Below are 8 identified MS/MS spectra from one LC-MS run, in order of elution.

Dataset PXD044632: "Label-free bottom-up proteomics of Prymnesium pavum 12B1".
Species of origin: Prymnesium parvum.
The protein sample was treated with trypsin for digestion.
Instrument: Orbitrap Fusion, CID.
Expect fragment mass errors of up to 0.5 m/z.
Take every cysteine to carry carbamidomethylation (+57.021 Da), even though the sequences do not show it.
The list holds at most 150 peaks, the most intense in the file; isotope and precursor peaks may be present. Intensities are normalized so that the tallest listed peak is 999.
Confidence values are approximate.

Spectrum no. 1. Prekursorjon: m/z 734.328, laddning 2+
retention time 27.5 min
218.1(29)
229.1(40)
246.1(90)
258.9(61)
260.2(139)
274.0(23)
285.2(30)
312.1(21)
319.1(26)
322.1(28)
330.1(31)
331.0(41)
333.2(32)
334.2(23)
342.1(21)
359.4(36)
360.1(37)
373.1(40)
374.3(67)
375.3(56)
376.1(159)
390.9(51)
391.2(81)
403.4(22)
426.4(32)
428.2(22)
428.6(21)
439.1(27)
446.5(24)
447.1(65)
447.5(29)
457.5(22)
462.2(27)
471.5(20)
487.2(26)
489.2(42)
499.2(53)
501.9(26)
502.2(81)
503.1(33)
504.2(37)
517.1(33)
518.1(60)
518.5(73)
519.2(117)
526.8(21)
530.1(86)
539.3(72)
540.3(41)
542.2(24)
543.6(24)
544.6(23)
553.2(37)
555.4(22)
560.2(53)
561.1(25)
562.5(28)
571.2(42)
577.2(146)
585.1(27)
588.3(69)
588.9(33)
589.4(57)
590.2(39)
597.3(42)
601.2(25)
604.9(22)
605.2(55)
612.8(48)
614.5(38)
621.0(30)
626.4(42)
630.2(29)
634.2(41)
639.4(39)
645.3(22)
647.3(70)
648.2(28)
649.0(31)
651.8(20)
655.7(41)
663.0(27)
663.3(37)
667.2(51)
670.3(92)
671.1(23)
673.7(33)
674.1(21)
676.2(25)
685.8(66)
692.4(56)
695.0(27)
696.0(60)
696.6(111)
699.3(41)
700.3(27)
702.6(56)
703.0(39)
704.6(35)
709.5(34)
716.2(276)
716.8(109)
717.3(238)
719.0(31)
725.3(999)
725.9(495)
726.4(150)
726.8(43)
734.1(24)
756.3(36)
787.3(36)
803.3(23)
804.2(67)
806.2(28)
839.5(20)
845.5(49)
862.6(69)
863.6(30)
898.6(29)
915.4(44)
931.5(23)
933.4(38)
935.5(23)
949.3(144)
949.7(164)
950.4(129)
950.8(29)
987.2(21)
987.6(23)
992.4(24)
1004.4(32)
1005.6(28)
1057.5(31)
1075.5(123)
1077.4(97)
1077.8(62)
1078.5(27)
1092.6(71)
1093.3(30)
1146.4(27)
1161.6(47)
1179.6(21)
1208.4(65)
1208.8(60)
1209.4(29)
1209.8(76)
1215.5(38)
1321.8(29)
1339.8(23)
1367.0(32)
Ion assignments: 376.1 y4, 518.5 y6 +AA, 647.3 y7 +E, 949.7 y10 +SQS, 1077.4 y11 +Q, 670.3 y13 2+ +MM, 260.2 b2 +QM, 391.2 b3 +M, 519.2 b4 +Q, 1092.6 b10, 1179.6 b11 +S, 373.1 b3-H2O, 502.2 b4-NH3, 588.3 b5-H2O, 716.2 b6-H2O, 803.3 b7-H2O, 933.4 b8-NH3, 1075.5 b10-NH3, 1161.6 b11-H2O, 725.3 parent-H2O 2+, 503.1 b4-NH3 iso1, 648.2 y7 iso1
ID: QMMQSQSEAASAAK [near certain]
Modified residues: none
Protein: CS domain-containing protein (AB1Y20_012151, A0AB34IRA0)
Location: 371-384
Neutral mass: 1466.641 Da

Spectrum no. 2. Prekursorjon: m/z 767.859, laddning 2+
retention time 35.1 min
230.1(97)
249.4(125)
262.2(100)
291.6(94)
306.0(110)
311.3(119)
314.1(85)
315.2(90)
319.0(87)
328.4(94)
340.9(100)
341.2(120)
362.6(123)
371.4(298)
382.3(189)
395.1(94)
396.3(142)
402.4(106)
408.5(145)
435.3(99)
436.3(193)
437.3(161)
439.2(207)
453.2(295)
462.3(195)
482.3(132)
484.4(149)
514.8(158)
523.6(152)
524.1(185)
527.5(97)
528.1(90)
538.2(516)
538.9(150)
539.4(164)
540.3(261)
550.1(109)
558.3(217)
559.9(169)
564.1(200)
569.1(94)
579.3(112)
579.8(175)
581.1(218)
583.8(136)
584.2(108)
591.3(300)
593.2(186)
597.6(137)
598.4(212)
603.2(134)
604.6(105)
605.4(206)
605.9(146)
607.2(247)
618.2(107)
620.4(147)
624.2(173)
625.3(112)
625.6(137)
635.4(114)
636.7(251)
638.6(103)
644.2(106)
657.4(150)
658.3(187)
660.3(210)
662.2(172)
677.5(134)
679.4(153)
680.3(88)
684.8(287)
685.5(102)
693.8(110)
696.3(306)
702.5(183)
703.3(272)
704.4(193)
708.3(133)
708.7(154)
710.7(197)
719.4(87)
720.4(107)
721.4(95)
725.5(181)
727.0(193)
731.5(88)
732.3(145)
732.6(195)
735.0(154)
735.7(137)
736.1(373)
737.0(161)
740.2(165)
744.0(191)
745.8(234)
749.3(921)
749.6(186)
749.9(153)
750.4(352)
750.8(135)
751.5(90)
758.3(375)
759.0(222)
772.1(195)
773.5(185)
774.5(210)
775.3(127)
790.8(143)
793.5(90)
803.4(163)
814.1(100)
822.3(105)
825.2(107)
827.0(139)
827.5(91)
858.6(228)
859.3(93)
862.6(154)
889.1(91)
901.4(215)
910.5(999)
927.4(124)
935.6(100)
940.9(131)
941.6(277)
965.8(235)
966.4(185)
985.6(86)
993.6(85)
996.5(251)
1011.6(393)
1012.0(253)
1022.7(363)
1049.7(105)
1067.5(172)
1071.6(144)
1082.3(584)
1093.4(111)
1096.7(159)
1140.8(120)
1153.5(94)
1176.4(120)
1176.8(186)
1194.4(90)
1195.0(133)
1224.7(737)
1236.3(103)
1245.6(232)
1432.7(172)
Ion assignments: 341.2 y3 +PPK, 685.5 y7, 910.5 y10 +PAG, 1011.6 y11 +T, 1082.3 y12 +A, 1153.5 y13 +A, 1224.7 y14 +A, 311.3 b2 +YM[Oxidation], 382.3 b3 +A, 453.2 b4 +A, 524.1 b5 +A, 1093.4 b12, 1194.4 b13 +T, 607.2 b6-H2O, 759.0 parent-H2O 2+
ID: YM[Oxidation]AAATPAGADGTPPK [very likely]
Modified residues: oxidation on M2
Protein: xanthine dehydrogenase (AB1Y20_010508, A0AB34ISG0)
Location: 921-936
Neutral mass: 1533.703 Da

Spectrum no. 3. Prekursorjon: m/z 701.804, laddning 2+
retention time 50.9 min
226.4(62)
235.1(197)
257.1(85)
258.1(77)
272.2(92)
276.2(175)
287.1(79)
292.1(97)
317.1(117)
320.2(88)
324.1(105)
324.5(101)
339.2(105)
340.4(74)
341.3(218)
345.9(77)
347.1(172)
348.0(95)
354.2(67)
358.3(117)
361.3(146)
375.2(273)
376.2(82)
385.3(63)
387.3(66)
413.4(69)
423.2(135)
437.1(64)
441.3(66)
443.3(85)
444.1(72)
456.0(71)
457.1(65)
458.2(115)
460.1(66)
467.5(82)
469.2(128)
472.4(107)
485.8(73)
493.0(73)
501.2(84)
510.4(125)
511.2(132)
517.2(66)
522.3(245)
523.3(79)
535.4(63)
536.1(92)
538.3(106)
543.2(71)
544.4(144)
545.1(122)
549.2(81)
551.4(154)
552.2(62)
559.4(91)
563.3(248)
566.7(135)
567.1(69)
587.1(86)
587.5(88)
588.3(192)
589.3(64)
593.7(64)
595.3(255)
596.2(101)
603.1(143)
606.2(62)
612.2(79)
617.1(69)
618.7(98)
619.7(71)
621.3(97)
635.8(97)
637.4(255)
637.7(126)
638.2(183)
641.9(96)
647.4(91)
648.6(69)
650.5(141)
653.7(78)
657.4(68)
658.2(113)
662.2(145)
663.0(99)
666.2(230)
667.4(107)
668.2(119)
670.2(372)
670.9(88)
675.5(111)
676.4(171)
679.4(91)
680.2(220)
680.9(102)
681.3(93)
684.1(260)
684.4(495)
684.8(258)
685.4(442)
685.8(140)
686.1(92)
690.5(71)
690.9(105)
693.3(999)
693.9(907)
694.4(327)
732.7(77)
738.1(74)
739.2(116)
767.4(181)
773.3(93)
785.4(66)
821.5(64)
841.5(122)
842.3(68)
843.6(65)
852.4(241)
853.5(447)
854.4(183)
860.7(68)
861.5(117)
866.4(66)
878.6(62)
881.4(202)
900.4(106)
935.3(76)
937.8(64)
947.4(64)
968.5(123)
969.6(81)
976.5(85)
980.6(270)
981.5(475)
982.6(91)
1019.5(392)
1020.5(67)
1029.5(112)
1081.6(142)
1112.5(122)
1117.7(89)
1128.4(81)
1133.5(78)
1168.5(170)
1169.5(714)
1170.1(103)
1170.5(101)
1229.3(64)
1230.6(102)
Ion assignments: 276.2 y2 +TR, 522.3 y4 +FV, 637.4 y5 +D, 852.4 y7 +NT, 980.6 y8 +Q, 1168.5 y10 +GM, 235.1 b2 +SM[Oxidation], 292.1 b3 +G, 423.2 b4 +M, 551.4 b5 +Q, 881.4 b8 +NTD, 358.3 y3-NH3, 552.2 b5 iso1
ID: SM[Oxidation]GMQNTDFVTR [near certain]
Modified residues: oxidation on M2
Protein: Assimilatory sulfite reductase (ferredoxin) (AB1Y20_008650, A0AB34IV53)
Location: 557-568
Neutral mass: 1401.593 Da

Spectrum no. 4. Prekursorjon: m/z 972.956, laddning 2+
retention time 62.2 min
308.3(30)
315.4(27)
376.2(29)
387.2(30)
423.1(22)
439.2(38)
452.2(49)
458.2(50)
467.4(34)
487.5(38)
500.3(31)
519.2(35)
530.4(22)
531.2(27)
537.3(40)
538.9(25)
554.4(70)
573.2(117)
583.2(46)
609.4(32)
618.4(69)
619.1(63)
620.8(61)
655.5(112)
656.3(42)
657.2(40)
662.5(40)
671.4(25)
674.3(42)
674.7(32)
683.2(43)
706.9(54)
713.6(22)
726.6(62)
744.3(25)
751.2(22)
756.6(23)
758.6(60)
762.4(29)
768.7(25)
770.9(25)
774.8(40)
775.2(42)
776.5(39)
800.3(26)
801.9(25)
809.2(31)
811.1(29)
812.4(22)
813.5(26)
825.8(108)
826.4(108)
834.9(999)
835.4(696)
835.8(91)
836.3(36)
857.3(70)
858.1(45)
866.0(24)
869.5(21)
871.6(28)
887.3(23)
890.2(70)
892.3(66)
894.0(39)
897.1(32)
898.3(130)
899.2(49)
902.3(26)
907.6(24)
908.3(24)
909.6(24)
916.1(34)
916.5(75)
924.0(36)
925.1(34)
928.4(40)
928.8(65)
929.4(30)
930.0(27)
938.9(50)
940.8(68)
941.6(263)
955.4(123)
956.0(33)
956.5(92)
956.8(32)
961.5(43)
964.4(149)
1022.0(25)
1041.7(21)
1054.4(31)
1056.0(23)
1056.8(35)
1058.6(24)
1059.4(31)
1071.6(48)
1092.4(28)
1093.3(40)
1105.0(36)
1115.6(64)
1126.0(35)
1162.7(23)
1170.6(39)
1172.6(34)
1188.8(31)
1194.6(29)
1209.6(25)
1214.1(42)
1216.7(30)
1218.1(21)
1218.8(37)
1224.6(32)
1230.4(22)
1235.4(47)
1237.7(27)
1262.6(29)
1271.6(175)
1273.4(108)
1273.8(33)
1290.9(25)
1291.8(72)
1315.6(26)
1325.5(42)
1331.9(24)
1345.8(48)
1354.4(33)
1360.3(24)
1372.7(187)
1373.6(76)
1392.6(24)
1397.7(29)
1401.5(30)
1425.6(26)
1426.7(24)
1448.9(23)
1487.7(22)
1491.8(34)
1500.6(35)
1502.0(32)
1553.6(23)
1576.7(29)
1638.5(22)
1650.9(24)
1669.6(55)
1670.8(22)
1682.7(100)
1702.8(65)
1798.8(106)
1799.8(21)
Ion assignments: 439.2 y3 +YEK, 655.5 y5 +TD, 898.3 y8 +SGV, 1170.6 y11 +NSA, 1271.6 y12 +T, 1372.7 y13 +T, 1500.6 y15 +GA, 834.9 y17 2+ +PA, 573.2 b6, 674.3 b7 +T, 1798.8 b18, 1650.9 y17-H2O, 825.8 y17-H2O 2+, 871.6 b9-H2O, 899.2 y8 iso1, 1799.8 b18 iso1
ID: LYPAGATTNSASGVTDYEK [near certain]
Modified residues: none
Protein: Dihydroorotase (AB1Y20_015190, A0AB34K0M9)
Location: 107-125
Neutral mass: 1943.897 Da

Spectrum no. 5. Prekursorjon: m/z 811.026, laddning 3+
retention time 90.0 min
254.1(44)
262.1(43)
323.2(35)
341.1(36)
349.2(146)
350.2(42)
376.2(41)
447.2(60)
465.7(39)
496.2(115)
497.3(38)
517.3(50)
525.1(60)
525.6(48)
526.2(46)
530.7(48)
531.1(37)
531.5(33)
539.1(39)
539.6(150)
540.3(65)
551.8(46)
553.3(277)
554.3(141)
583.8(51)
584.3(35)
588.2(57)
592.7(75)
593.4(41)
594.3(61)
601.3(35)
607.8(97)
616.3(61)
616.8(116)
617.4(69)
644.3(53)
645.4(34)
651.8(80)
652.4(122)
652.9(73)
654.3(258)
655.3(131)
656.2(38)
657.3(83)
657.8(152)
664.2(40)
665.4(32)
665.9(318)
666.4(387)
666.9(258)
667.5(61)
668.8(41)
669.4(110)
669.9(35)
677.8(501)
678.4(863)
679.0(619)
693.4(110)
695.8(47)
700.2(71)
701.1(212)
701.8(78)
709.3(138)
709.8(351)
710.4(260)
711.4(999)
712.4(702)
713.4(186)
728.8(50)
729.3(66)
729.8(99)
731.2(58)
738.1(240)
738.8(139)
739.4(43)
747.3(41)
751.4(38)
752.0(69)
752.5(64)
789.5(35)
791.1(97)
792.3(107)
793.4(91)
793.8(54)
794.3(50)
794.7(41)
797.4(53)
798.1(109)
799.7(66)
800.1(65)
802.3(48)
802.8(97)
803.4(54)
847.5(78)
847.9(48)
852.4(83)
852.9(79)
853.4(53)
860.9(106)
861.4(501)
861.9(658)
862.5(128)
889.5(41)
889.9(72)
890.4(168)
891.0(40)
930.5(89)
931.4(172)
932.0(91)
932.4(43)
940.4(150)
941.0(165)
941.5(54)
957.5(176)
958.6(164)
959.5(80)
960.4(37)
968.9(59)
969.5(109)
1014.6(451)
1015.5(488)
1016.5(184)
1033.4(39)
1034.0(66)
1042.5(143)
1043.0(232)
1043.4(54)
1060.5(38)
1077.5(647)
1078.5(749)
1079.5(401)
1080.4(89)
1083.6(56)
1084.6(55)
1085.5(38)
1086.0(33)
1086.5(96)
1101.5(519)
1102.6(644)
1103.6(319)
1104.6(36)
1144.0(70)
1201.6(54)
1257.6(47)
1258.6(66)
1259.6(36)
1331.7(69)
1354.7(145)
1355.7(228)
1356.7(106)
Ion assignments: 262.1 y2 +DK, 349.2 y3 +S, 496.2 y4 +F, 553.3 y5 +G, 654.3 y6 +T, 711.4 y7 +G, 957.5 y9 +FV, 1014.6 y10 +G, 1101.5 y11 +S, 1257.6 y13 +GV, 1354.7 y14 +P, 677.8 y14 2+, 751.4 y15 2+ +F, 1043.0 y20 2+, 644.3 b5, 930.5 b8 +GND, 1077.5 b9 +F, 665.9 b12 2+ +PGV, 709.3 b13 2+ +S, 738.1 b14 2+ +G, 861.4 b16 2+ +FV, 889.5 b17 2+ +G, 693.4 y7-H2O, 797.4 b7-H2O, 1060.5 b9-NH3, 350.2 y3 iso1, 497.3 y4 iso1, 655.3 y6 iso1
ID: FAQHCGNDFPGVSGFVGTGFSDK [near certain]
Modified residues: only the fixed ones
Protein: Carboxylic ester hydrolase (AB1Y20_017621, A0AB34JN88)
Location: 430-452
Neutral mass: 2430.056 Da

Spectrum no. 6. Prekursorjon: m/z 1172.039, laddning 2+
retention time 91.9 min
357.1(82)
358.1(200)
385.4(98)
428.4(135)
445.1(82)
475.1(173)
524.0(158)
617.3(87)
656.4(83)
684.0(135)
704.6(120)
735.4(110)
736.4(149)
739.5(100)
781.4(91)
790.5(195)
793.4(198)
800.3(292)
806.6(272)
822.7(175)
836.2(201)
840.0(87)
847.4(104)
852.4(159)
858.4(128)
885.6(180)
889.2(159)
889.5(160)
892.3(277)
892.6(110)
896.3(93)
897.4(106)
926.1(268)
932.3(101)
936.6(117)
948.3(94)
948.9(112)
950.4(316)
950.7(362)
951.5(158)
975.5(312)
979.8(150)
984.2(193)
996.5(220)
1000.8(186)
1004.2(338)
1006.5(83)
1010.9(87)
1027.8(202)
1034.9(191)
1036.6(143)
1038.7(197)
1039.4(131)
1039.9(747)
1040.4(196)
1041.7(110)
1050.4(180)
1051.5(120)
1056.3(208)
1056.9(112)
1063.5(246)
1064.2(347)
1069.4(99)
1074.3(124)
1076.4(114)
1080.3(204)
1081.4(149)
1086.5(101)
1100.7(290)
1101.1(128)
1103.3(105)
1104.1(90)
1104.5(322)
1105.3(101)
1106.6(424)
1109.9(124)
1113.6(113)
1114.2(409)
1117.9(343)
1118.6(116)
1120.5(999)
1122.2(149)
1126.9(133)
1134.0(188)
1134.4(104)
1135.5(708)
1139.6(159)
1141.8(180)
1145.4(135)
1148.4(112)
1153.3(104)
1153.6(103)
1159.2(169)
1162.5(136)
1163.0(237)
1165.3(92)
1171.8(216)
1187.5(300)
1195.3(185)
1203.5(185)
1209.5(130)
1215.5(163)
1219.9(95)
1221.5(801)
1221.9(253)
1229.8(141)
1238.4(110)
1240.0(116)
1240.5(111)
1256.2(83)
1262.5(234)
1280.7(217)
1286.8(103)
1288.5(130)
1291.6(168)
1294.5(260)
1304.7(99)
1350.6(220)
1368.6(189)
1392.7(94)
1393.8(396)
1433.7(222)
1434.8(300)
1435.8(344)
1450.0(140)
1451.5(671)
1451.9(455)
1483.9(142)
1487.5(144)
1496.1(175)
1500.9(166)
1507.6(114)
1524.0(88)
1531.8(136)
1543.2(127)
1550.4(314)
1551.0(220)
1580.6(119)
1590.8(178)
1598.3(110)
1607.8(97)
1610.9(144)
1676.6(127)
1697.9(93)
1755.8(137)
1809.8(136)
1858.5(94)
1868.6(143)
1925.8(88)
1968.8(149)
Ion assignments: 475.1 y5, 735.4 y7 +M[Oxidation]I, 836.2 y8 +T, 950.4 y9 +N, 1063.5 y10 +L, 1120.5 y11 +G, 1221.5 y12 +T, 1350.6 y13 +E, 1451.5 y14 +T, 1550.4 y15 +V, 1697.9 y16 +F, 357.1 b4, 793.4 b7 +ECF, 892.3 b8 +V, 1393.8 b13, 1507.6 b14 +N, 1755.8 b16 +TM[Oxidation], 1925.8 b18 +IG, 975.5 b9-H2O, 1104.5 b10-H2O, 1262.5 b12-H2O, 1163.0 parent-H2O 2+, 1105.3 b10-H2O iso1
ID: VGEAECFVTETGLNTM[Oxidation]IGEAAK [very likely]
Modified residues: oxidation on M16
Protein: Plasma membrane ATPase (AB1Y20_014485, A0AB34IDV0)
Location: 192-213
Neutral mass: 2342.063 Da

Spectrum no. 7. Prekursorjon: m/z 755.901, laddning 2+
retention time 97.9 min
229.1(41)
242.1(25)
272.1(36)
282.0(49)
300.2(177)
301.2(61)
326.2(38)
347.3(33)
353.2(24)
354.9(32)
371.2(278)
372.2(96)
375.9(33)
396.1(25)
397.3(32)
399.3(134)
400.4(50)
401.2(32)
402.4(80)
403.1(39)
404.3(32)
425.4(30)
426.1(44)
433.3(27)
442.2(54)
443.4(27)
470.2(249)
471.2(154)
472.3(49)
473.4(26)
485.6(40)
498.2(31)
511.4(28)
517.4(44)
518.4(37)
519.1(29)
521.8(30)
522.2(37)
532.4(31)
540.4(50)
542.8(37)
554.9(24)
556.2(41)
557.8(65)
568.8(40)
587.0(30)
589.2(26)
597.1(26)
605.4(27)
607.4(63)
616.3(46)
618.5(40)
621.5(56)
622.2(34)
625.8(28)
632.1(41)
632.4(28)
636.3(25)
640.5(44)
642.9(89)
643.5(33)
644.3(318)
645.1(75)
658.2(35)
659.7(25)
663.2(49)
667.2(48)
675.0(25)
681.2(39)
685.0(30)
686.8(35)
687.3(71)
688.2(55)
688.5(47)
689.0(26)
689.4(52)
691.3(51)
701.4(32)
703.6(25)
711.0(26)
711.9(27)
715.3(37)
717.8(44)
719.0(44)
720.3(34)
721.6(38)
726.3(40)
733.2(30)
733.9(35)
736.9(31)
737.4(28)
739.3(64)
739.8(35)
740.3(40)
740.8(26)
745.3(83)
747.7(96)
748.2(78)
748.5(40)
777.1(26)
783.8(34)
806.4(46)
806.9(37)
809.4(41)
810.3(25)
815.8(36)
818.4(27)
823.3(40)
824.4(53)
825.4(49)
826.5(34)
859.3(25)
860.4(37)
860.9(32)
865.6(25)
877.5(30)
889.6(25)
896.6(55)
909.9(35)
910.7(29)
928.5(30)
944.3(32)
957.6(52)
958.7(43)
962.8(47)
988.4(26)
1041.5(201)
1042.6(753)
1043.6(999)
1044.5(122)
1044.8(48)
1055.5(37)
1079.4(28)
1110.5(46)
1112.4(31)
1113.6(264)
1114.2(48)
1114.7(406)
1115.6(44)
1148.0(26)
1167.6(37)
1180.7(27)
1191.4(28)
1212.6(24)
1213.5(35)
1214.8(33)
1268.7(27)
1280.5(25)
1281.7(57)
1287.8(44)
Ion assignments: 402.4 y4, 517.4 y5 +D, 616.3 y6 +V, 687.3 y7 +A, 1041.5 y10 +PWA, 229.1 b2 +VE, 300.2 b3 +A, 399.3 b4 +V, 470.2 b5 +A, 824.4 b8 +PWA, 371.2 a4, 400.4 b4 iso1
ID: VEAVAPWAAVDGLGR [near certain]
Modified residues: none
Protein: pyridoxal 5'-phosphate synthase (glutamine hydrolyzing) (AB1Y20_006409, A0AB34J3V0)
Location: 257-271
Neutral mass: 1509.787 Da

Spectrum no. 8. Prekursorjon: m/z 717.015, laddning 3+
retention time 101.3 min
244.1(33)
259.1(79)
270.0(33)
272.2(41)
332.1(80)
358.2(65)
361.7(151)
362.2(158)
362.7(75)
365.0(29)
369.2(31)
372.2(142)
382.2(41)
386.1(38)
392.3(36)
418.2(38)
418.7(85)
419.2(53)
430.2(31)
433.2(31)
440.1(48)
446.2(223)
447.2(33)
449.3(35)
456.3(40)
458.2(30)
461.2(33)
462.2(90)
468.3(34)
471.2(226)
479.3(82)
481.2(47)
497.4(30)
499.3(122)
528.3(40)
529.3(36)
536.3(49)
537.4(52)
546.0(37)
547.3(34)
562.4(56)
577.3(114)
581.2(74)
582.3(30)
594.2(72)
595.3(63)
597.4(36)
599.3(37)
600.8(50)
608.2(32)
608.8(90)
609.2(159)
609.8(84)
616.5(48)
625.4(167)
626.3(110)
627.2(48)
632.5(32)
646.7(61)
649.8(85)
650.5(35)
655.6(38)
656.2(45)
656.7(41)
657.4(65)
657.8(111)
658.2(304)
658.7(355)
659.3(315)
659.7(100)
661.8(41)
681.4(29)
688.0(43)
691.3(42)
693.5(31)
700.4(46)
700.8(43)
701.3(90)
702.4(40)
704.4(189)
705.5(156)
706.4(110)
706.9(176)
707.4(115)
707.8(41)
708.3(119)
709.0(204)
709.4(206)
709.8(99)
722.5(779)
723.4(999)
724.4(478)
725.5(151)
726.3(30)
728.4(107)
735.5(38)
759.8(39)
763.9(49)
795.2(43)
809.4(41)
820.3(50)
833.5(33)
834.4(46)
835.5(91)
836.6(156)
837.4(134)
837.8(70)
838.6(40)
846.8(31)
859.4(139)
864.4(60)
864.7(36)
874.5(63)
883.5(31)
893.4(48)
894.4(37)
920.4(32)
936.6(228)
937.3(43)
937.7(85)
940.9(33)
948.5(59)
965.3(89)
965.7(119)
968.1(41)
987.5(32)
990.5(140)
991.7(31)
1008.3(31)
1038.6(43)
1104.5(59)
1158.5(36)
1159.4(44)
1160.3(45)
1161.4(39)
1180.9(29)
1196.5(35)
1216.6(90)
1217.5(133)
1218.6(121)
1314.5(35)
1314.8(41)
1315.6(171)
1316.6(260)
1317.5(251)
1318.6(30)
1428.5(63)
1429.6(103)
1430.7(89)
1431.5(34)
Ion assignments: 244.1 y2 +PK, 358.2 y3 +N, 471.2 y4 +I, 528.3 y5 +G, 625.4 y6 +P, 722.5 y7 +P, 361.7 y7 2+, 835.5 y8 +I, 594.2 b4, 723.4 b5 +E, 1158.5 b9, 658.2 b11 2+ +GV, 704.4 y7-H2O, 724.4 b5 iso1
ID: M[Oxidation]PYWEGQSYGVIPPGINPK [near certain]
Modified residues: oxidation on M1
Protein: ferredoxin--NADP(+) reductase (AB1Y20_018307, A0AB34JQG2)
Location: 108-126
Neutral mass: 2148.023 Da